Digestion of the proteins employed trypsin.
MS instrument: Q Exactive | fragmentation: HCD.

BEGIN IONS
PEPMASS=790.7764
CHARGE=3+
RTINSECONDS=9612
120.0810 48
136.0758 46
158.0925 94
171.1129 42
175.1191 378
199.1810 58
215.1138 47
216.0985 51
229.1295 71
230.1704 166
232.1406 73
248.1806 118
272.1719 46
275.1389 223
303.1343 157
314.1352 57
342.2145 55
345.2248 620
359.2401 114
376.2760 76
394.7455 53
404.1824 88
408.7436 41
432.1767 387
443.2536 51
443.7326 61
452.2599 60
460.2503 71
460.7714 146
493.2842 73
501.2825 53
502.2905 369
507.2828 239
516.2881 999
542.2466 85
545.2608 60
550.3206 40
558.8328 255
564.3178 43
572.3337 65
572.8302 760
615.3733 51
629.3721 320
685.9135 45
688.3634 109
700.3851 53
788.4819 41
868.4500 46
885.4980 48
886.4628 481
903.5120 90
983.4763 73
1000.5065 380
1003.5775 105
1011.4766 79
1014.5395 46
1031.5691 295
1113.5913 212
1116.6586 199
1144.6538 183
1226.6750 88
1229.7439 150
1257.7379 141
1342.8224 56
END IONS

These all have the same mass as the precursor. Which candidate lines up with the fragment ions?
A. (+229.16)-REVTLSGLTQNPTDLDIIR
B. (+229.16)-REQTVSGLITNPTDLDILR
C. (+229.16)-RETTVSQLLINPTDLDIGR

(+229.16)-RETTVSQLLINPTDLDIGR, labeled C. Per candidate, the matched b and y ions number 1 for A, 1 for B and 20 for C.

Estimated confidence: 0.99
Matched peaks: 158.0925 (y1-NH3); 171.1129 (IG internal); 175.1191 (y1); 215.1138 (y2-NH3); 216.0985 (SQ internal); 230.1704 (intact tag); 232.1406 (y2); 314.1352 (PTD internal); 345.2248 (y3); 408.7436 (b5^2); 443.2536 (b6-H2O^2); 443.7326 (y8^2); 452.2599 (b6^2); 460.2503 (y4); 507.2828 (b7-H2O^2); 516.2881 (b7^2); 542.2466 (PTDLD internal); 564.3178 (b8-NH3^2); 572.8302 (b8^2); 629.3721 (b9^2); 685.9135 (b10^2); 688.3634 (y6); 700.3851 (b4-NH3); 868.4500 (y8-H2O); 885.4980 (b6-H2O); 886.4628 (y8); 903.5120 (b6); 983.4763 (y9-NH3); 1000.5065 (y9); 1003.5775 (a7); 1014.5395 (b7-NH3); 1031.5691 (b7); 1113.5913 (y10); 1116.6586 (a8); 1144.6538 (b8); 1226.6750 (y11); 1229.7439 (a9); 1257.7379 (b9)